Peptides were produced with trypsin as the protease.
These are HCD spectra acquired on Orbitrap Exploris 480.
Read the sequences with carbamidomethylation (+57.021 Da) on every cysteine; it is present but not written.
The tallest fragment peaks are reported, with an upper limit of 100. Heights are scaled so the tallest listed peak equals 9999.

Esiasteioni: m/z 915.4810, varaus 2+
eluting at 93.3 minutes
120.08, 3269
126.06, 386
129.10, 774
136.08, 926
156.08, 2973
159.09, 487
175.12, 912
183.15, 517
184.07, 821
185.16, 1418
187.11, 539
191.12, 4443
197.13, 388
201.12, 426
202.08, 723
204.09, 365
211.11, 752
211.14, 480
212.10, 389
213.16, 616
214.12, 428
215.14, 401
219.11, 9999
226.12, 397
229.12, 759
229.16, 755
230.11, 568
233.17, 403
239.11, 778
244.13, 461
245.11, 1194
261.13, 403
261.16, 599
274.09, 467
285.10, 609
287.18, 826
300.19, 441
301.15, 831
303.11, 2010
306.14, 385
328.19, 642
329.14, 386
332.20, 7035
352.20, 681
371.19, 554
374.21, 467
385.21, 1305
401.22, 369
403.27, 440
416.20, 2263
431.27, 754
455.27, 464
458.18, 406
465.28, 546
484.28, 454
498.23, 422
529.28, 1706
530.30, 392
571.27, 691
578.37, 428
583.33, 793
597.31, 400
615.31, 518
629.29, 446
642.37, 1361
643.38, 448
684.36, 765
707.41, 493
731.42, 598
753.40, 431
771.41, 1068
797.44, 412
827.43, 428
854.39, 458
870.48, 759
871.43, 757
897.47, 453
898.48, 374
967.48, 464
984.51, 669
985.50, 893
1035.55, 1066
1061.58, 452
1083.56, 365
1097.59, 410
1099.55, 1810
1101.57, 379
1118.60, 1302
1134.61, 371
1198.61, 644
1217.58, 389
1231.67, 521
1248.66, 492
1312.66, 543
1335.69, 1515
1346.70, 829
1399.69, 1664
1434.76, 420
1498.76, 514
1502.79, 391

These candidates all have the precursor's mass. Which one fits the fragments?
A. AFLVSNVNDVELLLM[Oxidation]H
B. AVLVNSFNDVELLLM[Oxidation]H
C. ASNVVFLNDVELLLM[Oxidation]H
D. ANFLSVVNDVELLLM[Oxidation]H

AFLVSNVNDVELLLM[Oxidation]H, candidate A.

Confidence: 0.99
Peak labels: [(120.08, "imm(F)"), (156.08, "y1"), (184.07, "int SN-H2O"), (185.16, "int LV-CO"), (187.11, "int VS"), (191.12, "a2"), (201.12, "int VE-CO"), (202.08, "int SN"), (211.11, "int VE-H2O"), (213.16, "int LV"), (214.12, "int NV"), (219.11, "b2"), (229.12, "int VE"), (233.17, "int FL-CO"), (239.11, "y2-CH4SO"), (261.13, "int LM[Oxidation]"), (261.16, "int FL"), (285.10, "y2-H2O"), (300.19, "int LVS"), (301.15, "int VSN"), (303.11, "y2"), (329.14, "int VND"), (332.20, "b3"), (352.20, "y3-CH4SO"), (374.21, "int LLM[Oxidation]"), (403.27, "a4"), (416.20, "y3"), (431.27, "b4"), (465.28, "y4-CH4SO"), (529.28, "y4"), (615.31, "b6-NH3"), (642.37, "y5"), (707.41, "y6-CH4SO"), (731.42, "b7"), (753.40, "y6-H2O"), (771.41, "y6"), (870.48, "y7"), (985.50, "y8"), (1035.55, "y9-CH4SO"), (1099.55, "y9"), (1134.61, "y10-CH4SO"), (1198.61, "y10"), (1248.66, "y11-CH4SO"), (1312.66, "y11"), (1335.69, "y12-CH4SO"), (1399.69, "y12"), (1434.76, "y13-CH4SO"), (1498.76, "y13")]